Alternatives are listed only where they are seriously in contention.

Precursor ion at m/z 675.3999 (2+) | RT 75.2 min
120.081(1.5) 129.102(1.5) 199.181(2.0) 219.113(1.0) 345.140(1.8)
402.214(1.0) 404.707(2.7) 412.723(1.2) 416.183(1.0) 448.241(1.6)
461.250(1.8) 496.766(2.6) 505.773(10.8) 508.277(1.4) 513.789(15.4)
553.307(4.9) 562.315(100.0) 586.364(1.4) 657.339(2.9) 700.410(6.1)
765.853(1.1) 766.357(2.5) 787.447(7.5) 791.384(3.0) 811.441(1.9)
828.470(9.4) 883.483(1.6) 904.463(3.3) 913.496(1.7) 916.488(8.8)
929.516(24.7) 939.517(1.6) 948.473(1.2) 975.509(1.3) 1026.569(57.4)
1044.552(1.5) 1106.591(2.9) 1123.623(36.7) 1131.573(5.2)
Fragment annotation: y5 (586.364); y6 (700.410); y7 (828.470); y8 (929.516); y9 (1026.569); y9 2+ (513.789); y10 (1123.623); y10 2+ (562.315); y7-NH3 (811.441); y10-NH3 (1106.591); y10-H2O 2+ (553.307); a2 (199.181)
Best candidate: LLPPTQNNRIAL
Match confidence: 99%
Modified residues: none | Share of listed intensity explained: 78% | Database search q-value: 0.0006 | Protein's organism: Mus musculus | Stretches of unproven order: N8-L12

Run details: In terms of species, the sample is from Mus musculus. Recorded for this sample: strain: CBB6F1; material: mandible (dentary); genotype: wild type; treatment: post-mortem at 21 °C; time: 24 h post-mortem. Digested with trypsin. What were the spectra measured on? Q Exactive.